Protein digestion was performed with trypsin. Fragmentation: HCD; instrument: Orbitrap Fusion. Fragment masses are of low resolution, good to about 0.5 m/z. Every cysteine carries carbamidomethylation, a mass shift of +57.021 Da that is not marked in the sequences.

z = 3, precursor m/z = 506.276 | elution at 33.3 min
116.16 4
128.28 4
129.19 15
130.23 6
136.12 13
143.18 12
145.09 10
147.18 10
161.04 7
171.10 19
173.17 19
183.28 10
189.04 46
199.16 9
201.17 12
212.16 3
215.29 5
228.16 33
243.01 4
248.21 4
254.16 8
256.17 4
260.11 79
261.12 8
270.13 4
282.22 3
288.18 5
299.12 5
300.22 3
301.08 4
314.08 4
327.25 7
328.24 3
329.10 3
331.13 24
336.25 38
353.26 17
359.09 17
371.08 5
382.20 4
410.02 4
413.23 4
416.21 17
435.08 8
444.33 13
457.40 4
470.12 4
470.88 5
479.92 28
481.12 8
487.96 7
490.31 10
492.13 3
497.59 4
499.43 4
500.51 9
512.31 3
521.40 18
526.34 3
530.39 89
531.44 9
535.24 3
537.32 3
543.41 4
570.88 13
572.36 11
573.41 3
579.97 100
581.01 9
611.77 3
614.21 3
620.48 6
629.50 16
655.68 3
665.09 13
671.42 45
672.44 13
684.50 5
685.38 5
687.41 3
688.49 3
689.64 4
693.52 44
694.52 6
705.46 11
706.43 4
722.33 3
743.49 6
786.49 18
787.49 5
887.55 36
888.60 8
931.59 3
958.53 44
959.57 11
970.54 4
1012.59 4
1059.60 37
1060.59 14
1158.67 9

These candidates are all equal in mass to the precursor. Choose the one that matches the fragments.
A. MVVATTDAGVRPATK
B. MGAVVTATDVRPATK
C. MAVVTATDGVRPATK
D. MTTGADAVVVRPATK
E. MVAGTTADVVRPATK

The answer is B, MGAVVTATDVRPATK. b and y ions matched in the spectrum: 9 for A, 22 for B, 9 for C, 10 for D and 11 for E.

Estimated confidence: secure
Assigned peaks:
147.18 → y1
248.21 → y2
416.21 → y4
572.36 → y5
671.42 → y6
336.25 → y6 2+
786.49 → y7
887.55 → y8
444.33 → y8 2+
958.53 → y9
479.92 → y9 2+
1059.60 → y10
530.39 → y10 2+
1158.67 → y11
579.97 → y11 2+
629.50 → y12 2+
665.09 → y13 2+
693.52 → y14 2+
189.04 → b2
260.11 → b3
359.09 → b4
129.19 → y1-H2O
521.40 → y10-H2O 2+
570.88 → y11-H2O 2+
171.10 → b2-H2O
161.04 → a2
331.13 → a4
500.51 → precursor-H2O 3+
573.41 → y5 M+1
672.44 → y6 M+1
787.49 → y7 M+1
888.60 → y8 M+1
959.57 → y9 M+1
1060.59 → y10 M+1